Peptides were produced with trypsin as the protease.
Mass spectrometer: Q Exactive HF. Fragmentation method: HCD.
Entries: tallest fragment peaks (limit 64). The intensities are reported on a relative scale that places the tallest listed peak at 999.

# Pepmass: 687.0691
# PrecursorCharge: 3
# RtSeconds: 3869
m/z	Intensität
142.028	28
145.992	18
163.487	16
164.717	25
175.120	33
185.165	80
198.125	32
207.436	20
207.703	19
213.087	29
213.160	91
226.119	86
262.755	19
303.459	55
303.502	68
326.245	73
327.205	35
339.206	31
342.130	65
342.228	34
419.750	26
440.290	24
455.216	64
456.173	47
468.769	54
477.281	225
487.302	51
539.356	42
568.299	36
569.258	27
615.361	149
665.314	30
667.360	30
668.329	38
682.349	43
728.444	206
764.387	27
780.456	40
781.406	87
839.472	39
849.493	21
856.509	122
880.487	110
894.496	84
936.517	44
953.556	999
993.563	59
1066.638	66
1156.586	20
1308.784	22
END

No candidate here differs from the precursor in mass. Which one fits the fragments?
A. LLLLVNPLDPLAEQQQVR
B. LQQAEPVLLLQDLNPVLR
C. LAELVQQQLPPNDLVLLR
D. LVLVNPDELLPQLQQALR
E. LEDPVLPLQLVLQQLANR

Pick D, LVLVNPDELLPQLQQALR. In terms of matched b and y ions, the counts are 1 for A, 1 for B, 1 for C, 13 for D and 3 for E.

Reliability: 99%
Labelled peaks: y8 953.556 | y8(2+) 477.281 | y6 728.444 | y5 615.361 | y7 856.509 | b8 880.487 | b2 213.160 | internal PQ 226.119 | a2 185.165 | b3 326.245 | y9 1066.638 | internal PDE 342.130 | internal PDEL 455.216 | b9 993.563 | y8-17(2+) 468.769 | y4 487.302 | internal NPDE 456.173 | y8-17 936.517 | b5 539.356 | y7-17 839.472 | internal PDELL 568.299 | internal LVN 327.205 | y1 175.120 | internal PQ-28 198.125 | internal LPQ 339.206 | internal PD 213.087